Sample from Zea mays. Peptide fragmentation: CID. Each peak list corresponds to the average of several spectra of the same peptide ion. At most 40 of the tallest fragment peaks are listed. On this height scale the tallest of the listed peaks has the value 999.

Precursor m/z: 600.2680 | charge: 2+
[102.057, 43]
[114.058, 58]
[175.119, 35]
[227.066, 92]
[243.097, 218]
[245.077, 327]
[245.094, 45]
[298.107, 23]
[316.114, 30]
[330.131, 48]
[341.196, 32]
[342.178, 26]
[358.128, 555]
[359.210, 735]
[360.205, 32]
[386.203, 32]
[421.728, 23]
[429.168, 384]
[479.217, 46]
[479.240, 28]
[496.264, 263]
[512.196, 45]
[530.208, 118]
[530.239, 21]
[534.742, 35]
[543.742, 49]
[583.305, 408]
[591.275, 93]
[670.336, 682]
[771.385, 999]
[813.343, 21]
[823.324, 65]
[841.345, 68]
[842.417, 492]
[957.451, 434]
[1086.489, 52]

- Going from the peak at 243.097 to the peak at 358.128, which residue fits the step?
  gap=115.031; residue=aspartate (D); residue mass=115.027

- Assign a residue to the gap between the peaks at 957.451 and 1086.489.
  The two peaks differ by 129.038; this matches glutamate (E), residue mass 129.043.

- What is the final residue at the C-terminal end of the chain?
  Arginine, symbol R.

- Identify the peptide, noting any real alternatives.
  [Acetyl]-AEDATSSHPSR
Match confidence: high

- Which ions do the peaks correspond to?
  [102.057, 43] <Imm-E>
[114.058, 58] <b1>
[175.119, 35] <y1>
[227.066, 92] <internal-ED-18>
[243.097, 218] <b2>
[245.077, 327] <internal-ED>
[245.094, 45] <unknown>
[298.107, 23] <internal-EDA-18>
[316.114, 30] <internal-EDA>
[330.131, 48] <a3>
[341.196, 32] <y3-18>
[342.178, 26] <y3-17>
[358.128, 555] <b3>
[359.210, 735] <y3>
[360.205, 32] <unknown>
[386.203, 32] <y7^2>
[421.728, 23] <y8^2>
[429.168, 384] <b4>
[479.217, 46] <y9^2>
[479.240, 28] <y4-17>
[496.264, 263] <y4>
[512.196, 45] <b5-18>
[530.208, 118] <b5>
[530.239, 21] <unknown>
[534.742, 35] <y10-18^2>
[543.742, 49] <y10^2>
[583.305, 408] <y5>
[591.275, 93] <precursor-18^2>
[670.336, 682] <y6>
[771.385, 999] <y7>
[813.343, 21] <a8>
[823.324, 65] <b8-18>
[841.345, 68] <b8>
[842.417, 492] <y8>
[957.451, 434] <y9>
[1086.489, 52] <y10>

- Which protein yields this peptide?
  Cell number regulator 6 (CNR6, B6SGC5), residues 2 to 12.

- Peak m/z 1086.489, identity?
  m/z 1086.489: y10, the last 10 residues (EDATSSHPSR), charge 1+.

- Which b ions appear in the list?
  b1, b2, b3, b4, b5 and b8.